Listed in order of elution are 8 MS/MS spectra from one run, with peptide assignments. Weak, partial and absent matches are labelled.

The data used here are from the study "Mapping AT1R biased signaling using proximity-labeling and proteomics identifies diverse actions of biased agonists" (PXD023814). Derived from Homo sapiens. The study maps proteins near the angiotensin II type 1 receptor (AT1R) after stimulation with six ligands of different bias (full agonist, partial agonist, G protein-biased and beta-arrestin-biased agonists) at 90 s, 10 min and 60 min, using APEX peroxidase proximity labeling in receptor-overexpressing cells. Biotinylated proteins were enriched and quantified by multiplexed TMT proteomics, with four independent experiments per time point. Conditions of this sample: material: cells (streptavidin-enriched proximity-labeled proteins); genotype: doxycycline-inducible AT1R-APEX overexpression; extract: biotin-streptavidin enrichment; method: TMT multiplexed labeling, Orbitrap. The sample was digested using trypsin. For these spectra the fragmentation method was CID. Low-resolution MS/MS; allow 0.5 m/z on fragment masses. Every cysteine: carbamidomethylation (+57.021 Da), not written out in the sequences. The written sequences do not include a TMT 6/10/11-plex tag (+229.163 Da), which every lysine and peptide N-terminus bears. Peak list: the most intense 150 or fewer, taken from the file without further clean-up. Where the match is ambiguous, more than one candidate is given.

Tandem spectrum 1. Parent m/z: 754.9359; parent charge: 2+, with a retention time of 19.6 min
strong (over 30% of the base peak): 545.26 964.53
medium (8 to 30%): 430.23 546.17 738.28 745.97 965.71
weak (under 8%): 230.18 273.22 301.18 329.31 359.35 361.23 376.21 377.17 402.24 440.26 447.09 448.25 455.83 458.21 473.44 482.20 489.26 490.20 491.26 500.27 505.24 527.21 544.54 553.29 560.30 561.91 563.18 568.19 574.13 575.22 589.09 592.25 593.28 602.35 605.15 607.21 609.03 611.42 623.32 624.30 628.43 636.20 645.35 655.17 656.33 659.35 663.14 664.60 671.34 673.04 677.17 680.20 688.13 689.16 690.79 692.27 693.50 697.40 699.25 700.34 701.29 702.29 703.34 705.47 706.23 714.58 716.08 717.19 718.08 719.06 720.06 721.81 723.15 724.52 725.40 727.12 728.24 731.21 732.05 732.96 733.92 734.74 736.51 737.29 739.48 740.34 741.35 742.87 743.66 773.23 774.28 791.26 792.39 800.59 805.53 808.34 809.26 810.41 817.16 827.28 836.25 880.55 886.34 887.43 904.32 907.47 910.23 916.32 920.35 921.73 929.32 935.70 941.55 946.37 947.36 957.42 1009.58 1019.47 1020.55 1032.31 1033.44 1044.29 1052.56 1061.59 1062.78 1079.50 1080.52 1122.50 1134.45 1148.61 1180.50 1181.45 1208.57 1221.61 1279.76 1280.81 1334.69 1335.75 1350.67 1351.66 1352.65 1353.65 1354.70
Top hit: AEN[+0.9840]GPGPGVLVLR
Probability correct: 0.99
Not ruled out: none in contention
Measured neutral mass: 1507.857 Da
Marked peaks: b1 at 301.18 | b2 at 430.23 | b3 at 545.26 | b3 M+1 at 546.17 | b4 at 602.35 | y7-NH3 at 736.51 | b6-H2O at 738.28 | b6-H2O M+1 at 739.48 | precursor-H2O^2 at 745.97 | y8 at 810.41 | y9 at 907.47 | y10 at 964.53 | y10 M+1 at 965.71 | b9 at 1009.58 | y11-H2O at 1061.59 | y11-H2O M+1 at 1062.78 | y11 at 1079.50 | y11 M+1 at 1080.52 | y12 at 1208.57 | b12 at 1334.69 | b12 M+1 at 1335.75

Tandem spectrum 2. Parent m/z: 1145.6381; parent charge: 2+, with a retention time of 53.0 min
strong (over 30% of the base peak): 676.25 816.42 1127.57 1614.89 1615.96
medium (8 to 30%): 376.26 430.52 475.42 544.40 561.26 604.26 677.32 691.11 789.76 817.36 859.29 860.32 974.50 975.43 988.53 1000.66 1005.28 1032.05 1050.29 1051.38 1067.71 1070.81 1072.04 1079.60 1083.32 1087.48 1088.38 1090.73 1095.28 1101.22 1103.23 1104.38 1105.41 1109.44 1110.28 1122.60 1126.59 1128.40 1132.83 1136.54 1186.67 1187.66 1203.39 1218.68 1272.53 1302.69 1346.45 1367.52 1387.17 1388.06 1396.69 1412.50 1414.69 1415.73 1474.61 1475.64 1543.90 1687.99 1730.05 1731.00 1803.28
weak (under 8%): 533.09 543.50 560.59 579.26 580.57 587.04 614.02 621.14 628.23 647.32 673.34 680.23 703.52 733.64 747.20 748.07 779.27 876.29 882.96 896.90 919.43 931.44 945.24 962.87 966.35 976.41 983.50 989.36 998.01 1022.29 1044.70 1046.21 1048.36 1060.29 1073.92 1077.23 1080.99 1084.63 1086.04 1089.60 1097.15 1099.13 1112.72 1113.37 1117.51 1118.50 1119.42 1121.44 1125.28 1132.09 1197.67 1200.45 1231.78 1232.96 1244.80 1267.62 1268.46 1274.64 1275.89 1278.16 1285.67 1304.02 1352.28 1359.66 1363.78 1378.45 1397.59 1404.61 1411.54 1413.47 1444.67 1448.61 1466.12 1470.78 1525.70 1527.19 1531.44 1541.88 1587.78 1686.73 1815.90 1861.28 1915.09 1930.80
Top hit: MSIN[+0.9840]AEEVVVGDLVEVK
Probability correct: 0.99
Not ruled out: none in contention
Measured neutral mass: 2289.262 Da
Marked peaks: y1 at 376.26 | y2 at 475.42 | a3 at 533.09 | y8^2 at 544.40 | b3 at 561.26 | y3 at 604.26 | b4 at 676.25 | b4 M+1 at 677.32 | y4 at 703.52 | b5 at 747.20 | y5 at 816.42 | y5 M+1 at 817.36 | b6-NH3 at 859.29 | b6 at 876.29 | y6 at 931.44 | y7 at 988.53 | y7 M+1 at 989.36 | b7 at 1005.28 | y8 at 1087.48 | y8 M+1 at 1088.38 | b8 at 1104.38 | b8 M+1 at 1105.41 | precursor-H2O^2 at 1136.54 | y9 at 1186.67 | y9 M+1 at 1187.66 | b9 at 1203.39 | y10-H2O at 1267.62 | b10 at 1302.69 | b11 at 1359.66 | y11-H2O at 1396.69 | y11-H2O M+1 at 1397.59 | y11 at 1414.69 | y11 M+1 at 1415.73 | b12 at 1474.61 | b12 M+1 at 1475.64 | y12-H2O at 1525.70 | y12 at 1543.90 | b13 at 1587.78 | y13 at 1614.89 | y13 M+1 at 1615.96 | b14 at 1686.73 | y14 at 1730.05 | y14 M+1 at 1731.00 | b15 at 1815.90 | b16 at 1915.09

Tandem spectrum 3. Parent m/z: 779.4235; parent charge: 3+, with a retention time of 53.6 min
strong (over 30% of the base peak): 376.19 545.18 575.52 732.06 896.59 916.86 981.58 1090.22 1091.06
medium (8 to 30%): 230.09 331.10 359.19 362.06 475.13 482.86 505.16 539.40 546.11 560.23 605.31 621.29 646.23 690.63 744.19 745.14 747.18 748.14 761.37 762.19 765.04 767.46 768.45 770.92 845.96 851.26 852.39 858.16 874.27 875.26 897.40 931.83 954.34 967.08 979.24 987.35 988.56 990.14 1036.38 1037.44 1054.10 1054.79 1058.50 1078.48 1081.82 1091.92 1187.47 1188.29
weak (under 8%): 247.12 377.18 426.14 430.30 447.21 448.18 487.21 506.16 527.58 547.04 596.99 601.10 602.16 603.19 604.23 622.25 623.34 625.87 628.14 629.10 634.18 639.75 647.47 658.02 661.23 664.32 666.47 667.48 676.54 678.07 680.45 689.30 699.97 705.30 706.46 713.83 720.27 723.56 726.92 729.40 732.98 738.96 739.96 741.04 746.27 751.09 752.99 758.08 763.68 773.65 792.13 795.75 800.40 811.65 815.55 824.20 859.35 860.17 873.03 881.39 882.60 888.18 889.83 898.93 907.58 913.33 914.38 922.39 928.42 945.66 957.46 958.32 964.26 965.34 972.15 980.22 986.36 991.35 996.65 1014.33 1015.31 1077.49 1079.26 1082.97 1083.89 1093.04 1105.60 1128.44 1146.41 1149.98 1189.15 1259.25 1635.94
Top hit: unknown
Measured neutral mass: 2335.249 Da

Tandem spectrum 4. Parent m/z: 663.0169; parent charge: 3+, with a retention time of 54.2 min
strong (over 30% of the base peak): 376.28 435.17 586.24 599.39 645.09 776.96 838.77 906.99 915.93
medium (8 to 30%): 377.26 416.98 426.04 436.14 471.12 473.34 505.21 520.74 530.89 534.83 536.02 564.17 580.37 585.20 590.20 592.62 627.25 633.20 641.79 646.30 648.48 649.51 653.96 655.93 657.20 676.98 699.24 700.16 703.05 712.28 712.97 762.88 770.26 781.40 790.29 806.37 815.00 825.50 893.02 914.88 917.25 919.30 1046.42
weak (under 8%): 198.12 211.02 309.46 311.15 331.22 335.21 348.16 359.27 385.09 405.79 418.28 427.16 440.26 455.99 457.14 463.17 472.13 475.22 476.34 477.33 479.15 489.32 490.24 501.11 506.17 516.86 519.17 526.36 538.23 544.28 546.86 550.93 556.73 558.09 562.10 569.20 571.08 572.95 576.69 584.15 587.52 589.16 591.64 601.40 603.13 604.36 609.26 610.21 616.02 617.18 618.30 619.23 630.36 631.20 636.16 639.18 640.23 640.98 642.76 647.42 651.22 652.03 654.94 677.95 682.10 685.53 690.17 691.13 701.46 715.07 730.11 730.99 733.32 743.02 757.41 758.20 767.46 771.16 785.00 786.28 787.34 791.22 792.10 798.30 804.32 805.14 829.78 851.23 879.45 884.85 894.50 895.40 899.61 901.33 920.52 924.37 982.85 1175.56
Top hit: ENIIAFEEIIEPYR and a sodium ion in place of a proton (+21.982 Da), position not fixed by the fragments
Probability correct: 0.90
Not ruled out: none in contention
Measured neutral mass: 1986.029 Da
Marked peaks: y3-H2O at 416.98 | y3 at 435.17 | y3 M+1 at 436.14 | b7^2 at 534.83 | y4 at 564.17 | b3 at 586.24 | b8-H2O^2 at 590.20 | b8^2 at 599.39 | y10^2 at 645.09 | b9^2 at 655.93 | precursor-H2O^3 at 657.20 | y5 at 676.98 | y5 M+1 at 677.95 | b4 at 699.24 | b4 M+1 at 700.16 | b10^2 at 712.28 | b5 at 770.26 | b5 M+1 at 771.16 | b11^2 at 776.96 | y6 at 790.29 | y6 M+1 at 791.22 | y13^2 at 815.00 | b12^2 at 825.50 | b13^2 at 906.99 | b6 at 917.25 | y7 at 919.30

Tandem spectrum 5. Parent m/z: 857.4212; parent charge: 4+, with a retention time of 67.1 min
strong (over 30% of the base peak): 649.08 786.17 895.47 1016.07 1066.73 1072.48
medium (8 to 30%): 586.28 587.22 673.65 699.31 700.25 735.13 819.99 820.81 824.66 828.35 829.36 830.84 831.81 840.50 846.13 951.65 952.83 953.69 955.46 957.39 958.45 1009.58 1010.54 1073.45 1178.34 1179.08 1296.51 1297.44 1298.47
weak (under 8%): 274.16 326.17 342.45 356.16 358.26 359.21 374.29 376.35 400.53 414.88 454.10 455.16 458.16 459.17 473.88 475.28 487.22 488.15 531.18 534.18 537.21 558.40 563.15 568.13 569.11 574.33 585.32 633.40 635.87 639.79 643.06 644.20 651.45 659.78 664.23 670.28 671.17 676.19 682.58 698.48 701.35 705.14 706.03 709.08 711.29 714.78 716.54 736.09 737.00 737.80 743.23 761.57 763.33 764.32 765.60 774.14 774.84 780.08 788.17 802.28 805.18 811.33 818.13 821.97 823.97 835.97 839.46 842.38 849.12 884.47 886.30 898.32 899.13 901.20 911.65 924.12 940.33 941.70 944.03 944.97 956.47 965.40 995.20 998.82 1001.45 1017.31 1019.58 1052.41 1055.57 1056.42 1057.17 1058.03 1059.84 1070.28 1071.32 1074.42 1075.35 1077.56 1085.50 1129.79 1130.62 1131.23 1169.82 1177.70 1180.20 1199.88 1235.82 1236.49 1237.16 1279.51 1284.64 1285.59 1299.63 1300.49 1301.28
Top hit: unidentified
Measured neutral mass: 3425.656 Da

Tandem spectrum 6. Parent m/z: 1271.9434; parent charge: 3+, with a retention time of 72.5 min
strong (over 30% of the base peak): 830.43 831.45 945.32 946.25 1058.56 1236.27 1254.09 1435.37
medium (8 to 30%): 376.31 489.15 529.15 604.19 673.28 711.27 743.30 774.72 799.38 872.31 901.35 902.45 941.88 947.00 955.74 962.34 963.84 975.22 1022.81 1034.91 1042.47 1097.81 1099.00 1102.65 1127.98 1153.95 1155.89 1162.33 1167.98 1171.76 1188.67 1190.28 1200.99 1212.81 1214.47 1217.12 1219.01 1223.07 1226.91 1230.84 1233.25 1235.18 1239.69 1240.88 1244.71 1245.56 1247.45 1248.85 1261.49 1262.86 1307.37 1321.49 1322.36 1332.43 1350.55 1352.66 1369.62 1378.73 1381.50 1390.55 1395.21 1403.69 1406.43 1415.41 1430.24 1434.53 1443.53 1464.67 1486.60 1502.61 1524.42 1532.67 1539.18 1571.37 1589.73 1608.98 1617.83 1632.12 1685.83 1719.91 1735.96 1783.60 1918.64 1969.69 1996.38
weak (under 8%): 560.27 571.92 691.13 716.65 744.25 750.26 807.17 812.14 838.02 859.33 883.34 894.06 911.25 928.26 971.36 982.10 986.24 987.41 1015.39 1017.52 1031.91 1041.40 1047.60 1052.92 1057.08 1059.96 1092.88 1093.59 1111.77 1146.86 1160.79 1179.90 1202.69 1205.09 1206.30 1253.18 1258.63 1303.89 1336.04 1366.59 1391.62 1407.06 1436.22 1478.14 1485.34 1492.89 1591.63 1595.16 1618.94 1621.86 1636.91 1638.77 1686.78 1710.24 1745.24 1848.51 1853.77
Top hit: LWTLSANDMEDDSM[+15.9949]DLIDSDELLDPEDLK via the M+1 peak
Probability correct: 0.70
Not ruled out: LWTLSANDM[+15.9949]EDDSMDLIDSDELLDPEDLK via the M+1 peak 0.25
The site of the modification is ambiguous.
Measured neutral mass: 3812.808 Da (M+1 peak)
Marked peaks (top candidate): y1 at 376.31 | y2 at 489.15 | b2 at 529.15 | y3 at 604.19 | b4 at 743.30 | b4 M+1 at 744.25 | y5 or b5 at 830.43 | b6-H2O at 883.34 | b6 at 901.35 | b6 M+1 at 902.45 | y6 at 945.32 | y6 M+1 at 946.25 | b7 at 1015.39 | y7 at 1058.56 | b18^2 at 1155.89 | y8 at 1171.76 | b9 at 1261.49 | b21^2 at 1321.49 | b10 at 1390.55 | b10 M+1 at 1391.62 | b23^2 at 1434.53 | y11 at 1502.61 | y12 at 1617.83 | y12 M+1 at 1618.94 | b28-H2O^2 at 1710.24 | y28^2 at 1735.96 | b15 at 1969.69

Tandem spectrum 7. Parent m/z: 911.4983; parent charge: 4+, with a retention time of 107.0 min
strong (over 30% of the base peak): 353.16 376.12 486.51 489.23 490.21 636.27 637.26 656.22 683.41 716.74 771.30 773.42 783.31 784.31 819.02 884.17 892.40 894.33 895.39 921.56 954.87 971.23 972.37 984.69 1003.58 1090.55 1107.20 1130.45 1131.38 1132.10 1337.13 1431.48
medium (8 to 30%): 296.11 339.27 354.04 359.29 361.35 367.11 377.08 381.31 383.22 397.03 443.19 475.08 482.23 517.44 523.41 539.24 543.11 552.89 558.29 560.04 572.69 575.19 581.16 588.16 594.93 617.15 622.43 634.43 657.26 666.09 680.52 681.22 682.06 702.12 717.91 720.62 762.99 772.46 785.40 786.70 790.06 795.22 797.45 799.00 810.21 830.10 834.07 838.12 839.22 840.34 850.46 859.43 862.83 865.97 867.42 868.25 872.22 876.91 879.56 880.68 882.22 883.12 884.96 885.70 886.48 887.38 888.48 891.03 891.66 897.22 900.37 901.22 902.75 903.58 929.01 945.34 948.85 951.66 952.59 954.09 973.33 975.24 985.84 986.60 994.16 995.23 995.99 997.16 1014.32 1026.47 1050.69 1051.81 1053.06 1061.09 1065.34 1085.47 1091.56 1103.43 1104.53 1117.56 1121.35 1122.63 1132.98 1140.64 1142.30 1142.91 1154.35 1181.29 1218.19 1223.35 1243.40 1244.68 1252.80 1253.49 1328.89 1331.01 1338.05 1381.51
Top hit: EPTVDISPDTVGTLSLIMLAQAQEVFFLK, carrying a sodium ion in place of a proton (+21.982 Da) at an undetermined site
Probability correct: 0.90
Not ruled out: none in contention
Measured neutral mass: 3641.964 Da
Marked peaks: y1 at 376.12 | y1 M+1 at 377.08 | y2 at 489.23 | y2 M+1 at 490.21 | y3 at 636.27 | b4 at 656.22 | b4 M+1 at 657.26 | b5 at 771.30 | b5 M+1 at 772.46 | y4 at 783.31 | y4 M+1 at 784.31 | b14-H2O^2 at 819.02 | y14^2 at 951.66 | b7 at 971.23 | b17^2 at 984.69 | y18^2 at 1130.45 | y22^2 at 1337.13 | y10 at 1431.48

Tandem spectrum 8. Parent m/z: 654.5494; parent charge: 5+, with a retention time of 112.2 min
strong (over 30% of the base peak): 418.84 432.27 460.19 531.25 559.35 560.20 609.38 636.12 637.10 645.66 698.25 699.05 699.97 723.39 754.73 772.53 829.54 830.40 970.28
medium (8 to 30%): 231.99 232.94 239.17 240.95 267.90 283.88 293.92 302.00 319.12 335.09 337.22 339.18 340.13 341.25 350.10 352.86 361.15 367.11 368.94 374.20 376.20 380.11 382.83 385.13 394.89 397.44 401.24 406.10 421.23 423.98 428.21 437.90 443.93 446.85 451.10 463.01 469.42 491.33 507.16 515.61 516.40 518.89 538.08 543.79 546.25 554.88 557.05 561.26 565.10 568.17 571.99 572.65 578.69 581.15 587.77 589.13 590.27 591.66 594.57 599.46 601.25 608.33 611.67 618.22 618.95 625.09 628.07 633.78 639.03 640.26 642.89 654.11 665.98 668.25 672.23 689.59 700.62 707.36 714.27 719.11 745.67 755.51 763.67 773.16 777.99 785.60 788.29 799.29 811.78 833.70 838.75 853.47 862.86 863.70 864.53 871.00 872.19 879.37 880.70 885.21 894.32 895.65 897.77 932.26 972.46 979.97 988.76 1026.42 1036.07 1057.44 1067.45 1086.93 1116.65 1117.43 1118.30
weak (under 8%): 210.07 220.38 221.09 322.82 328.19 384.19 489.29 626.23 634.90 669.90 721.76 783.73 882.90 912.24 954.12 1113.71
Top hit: LQVEHTVTEEITDVDLVHAQIHVAEGR via the M+1 peak
Probability correct: 0.70
Not ruled out: LQVEHTVTEEITDVDLVHAQ[+0.9840]IHVAEGR 0.15
Deamidation and a 13C precursor both add about 1 Da.
Measured neutral mass: 3267.711 Da (M+1 peak)
Marked peaks (top candidate): y2 at 231.99 | y3 at 361.15 | b5^2 at 418.84 | y4 at 432.27 | y5 at 531.25 | y10^2 at 559.35 | y6 at 668.25 | b10^2 at 698.25 | y14^2 at 772.53 | y15^2 at 830.40 | y16^2 at 880.70 | b15^2 at 970.28 | y20^2 at 1116.65 | y10 at 1117.43 | y10 M+1 at 1118.30